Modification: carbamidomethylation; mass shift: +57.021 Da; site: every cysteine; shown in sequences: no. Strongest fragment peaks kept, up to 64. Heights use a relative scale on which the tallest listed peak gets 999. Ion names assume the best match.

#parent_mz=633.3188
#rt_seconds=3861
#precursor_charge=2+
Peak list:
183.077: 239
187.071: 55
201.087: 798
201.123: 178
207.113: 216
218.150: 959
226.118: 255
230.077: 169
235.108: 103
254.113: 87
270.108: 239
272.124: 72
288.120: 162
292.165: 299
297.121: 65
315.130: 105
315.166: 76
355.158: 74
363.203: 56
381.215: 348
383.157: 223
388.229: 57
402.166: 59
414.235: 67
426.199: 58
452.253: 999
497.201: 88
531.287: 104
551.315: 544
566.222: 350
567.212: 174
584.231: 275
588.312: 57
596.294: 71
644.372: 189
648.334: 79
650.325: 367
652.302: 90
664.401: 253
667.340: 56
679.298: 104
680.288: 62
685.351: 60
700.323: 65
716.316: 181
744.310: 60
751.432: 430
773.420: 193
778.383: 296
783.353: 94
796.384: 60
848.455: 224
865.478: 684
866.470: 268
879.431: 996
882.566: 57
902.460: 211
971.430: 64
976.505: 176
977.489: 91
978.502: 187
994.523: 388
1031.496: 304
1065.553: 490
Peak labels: 218.150: y2; 381.215: y3; 452.253: y4; 551.315: y5; 664.401: y6; 751.432: y7; 865.478: y8; 994.523: y9; 1065.553: y10; 201.087: b2; 272.124: b3; 201.123: y2-NH3; 363.203: y3-H2O; 848.455: y8-NH3; 976.505: y9-H2O; 977.489: y9-NH3; 183.077: b2-H2O; 254.113: b3-H2O; 383.157: b4-H2O; 497.201: b5-H2O; 584.231: b6-H2O; 796.384: b8-H2O; 207.113: AY-CO internal; 235.108: AY internal; 292.165: YK internal; 297.121: AEN-H2O internal; 315.130: AEN internal; 315.166: NSL internal; 414.235: NSLV internal
Ranking:
1. EAAENSLVAYKA | 99%
Molecular formula: C55H88N14O20 | Calculated mass: 1264.6299 Da | Error: -5.4 ppm | Share of listed intensity explained: 59% | From protein: 14-3-3 protein epsilon (YWHAE, P62258) | Position in protein: 143-154 | Taxon: Homo sapiens | Precursor neutral mass: 1264.623 Da

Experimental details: organism=Homo sapiens. Experimental condition: run type: fraction series; material: cell lysate tryptic digest; method: 2D SCX-RP UHPLC-MS/MS, long gradients; fraction: SCX 10 mM salt step. Fragmentation by HCD.